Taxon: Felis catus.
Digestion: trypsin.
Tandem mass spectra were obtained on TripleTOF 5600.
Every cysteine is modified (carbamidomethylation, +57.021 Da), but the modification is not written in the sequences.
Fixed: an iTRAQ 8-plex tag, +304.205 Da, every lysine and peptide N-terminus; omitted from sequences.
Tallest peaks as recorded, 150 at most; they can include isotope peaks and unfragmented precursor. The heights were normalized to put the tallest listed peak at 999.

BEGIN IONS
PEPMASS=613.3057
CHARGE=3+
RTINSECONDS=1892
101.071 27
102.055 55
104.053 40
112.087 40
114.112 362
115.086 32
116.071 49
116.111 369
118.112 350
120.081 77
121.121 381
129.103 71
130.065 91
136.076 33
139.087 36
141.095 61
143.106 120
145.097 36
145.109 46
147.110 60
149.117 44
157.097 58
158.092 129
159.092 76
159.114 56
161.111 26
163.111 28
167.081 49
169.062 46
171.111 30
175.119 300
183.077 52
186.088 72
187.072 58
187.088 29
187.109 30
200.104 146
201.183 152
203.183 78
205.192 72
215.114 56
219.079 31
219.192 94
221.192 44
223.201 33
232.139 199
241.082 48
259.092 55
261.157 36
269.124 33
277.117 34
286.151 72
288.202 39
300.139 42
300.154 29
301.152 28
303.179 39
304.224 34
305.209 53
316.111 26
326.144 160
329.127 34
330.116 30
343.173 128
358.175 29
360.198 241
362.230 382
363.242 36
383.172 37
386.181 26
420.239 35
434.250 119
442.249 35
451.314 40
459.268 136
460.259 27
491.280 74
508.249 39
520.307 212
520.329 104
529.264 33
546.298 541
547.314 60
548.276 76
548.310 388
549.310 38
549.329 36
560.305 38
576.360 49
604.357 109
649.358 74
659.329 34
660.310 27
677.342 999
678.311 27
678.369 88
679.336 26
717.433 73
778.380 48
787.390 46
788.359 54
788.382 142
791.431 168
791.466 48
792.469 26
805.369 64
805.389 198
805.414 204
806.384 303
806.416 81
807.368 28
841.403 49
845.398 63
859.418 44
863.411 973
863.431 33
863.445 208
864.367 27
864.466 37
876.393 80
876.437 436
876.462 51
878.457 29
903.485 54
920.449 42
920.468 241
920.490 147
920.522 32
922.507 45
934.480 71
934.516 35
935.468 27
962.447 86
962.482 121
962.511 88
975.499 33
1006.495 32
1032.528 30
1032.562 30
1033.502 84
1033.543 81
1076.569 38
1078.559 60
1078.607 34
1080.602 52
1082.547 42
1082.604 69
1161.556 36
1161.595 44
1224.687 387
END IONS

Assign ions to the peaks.
y1 +R = 175.119; y2 +Q = 303.179; y3 +G = 360.198; y4 +V = 459.268; y5 +S = 546.298; y6 +M = 677.342; y7 +Q = 805.389; y8 +A = 876.437; y9 +V = 975.499; y10 +G = 1032.528; y11 +E = 1161.556; b1 +G = 362.230; b2 +W = 548.310; b4 +EE = 806.384; b5 +G = 863.411; b6 +V = 962.482; b7 +A = 1033.543; b8 +Q = 1161.595; y1-NH3 = 158.092; y2-NH3 = 286.151; y3-NH3 = 343.173; y4-NH3 = 442.249; y5-NH3 = 529.264; y6-H2O = 659.329; y6-NH3 = 660.310; y7-H2O = 787.390; y8-NH3 = 859.418; y10-NH3 2+ = 508.249; b4-H2O = 788.382; b5-H2O = 845.398; a3 = 649.358; internal GV-CO = 129.103; internal GV = 157.097; internal SV-CO = 159.114; internal EG-H2O = 169.062; internal VA = 171.111; internal GQ = 186.088; internal EG = 187.072; internal SV = 187.109; internal AQ = 200.104; internal MS = 219.079; internal EE-H2O = 241.082; internal EE = 259.092; internal EEG = 316.111; Q immonium = 101.071; E immonium = 102.055; M immonium = 104.053; R-NH3 immonium = 112.087; W immonium = 159.092; reporter = 114.112; reporter = 116.111; reporter = 118.112; reporter = 121.121; b2 13C = 549.310

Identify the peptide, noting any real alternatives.
GWEEGVAQMSVGQR
Reliability: 99%

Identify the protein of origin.
peptidylprolyl isomerase (A0ABI8AG21), residues 210 to 223 (other genes whose proteins hold it: 1).

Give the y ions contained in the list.
y1, y2, y3, y4, y5, y6, y7, y8, y9, y10 and y11.

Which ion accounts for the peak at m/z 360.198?
m/z 360.198: y3, the last 3 residues (GQR), charge 1+.